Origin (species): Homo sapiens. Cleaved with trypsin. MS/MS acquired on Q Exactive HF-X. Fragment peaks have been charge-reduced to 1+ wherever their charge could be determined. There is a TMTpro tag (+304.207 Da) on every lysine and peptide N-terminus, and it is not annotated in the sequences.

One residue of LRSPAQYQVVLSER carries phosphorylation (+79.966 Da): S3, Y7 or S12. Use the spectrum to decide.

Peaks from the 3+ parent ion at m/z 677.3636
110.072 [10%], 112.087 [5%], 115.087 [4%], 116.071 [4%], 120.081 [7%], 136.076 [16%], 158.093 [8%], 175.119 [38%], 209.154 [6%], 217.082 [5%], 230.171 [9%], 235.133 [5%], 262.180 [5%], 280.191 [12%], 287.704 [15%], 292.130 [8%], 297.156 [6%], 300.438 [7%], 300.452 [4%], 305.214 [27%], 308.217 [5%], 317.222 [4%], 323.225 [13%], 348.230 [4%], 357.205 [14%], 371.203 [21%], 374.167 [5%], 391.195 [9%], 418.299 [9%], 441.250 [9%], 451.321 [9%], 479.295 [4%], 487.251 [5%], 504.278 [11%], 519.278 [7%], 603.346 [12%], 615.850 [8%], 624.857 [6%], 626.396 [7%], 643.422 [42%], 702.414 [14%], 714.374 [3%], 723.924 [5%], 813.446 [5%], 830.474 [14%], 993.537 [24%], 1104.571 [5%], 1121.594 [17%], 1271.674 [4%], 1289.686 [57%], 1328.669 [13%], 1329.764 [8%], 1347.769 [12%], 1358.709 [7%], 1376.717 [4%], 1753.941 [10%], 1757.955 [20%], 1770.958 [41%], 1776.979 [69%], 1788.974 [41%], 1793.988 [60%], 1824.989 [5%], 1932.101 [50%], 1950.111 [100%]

S3 is the site: LRS[+79.9663]PAQYQVVLSER. There is a fit between b3^2 at 371.203, y8 at 993.537 and y11 at 1289.686 and S3, and none between b3^2 at 371.203, y8 at 993.537 and y11 at 1289.686 and Y7. The evidence from b3^2 at 371.203, y8 at 993.537 and y11 at 1289.686 fits S3 and not S12.

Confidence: very strong
Fragment ions: imm. R-NH3 = 112.087 | imm. Y = 136.076 | y1-NH3 = 158.093 | y1 = 175.119 | SE internal = 217.082 | b2^2 = 287.704 | QY internal = 292.130 | PAQ internal = 297.156 | whole tag = 305.214 | b3^2 = 371.203 | y3-NH3 = 374.167 | y3 = 391.195 | b1 = 418.299 | y4-NH3 = 487.251 | y4 = 504.278 | b6^2 = 519.278 | y5 = 603.346 | b8-H3PO4^2 = 615.850 | b3-H3PO4 = 643.422 | y6 = 702.414 | b9^2 = 714.374 | y7-NH3 = 813.446 | y7 = 830.474 | y8 = 993.537 | y9-NH3 = 1104.571 | y9 = 1121.594 | y11-H2O = 1271.674 | y11 = 1289.686 | b8 = 1328.669 | b9-H3PO4 = 1329.764 | y12-H3PO4 = 1358.709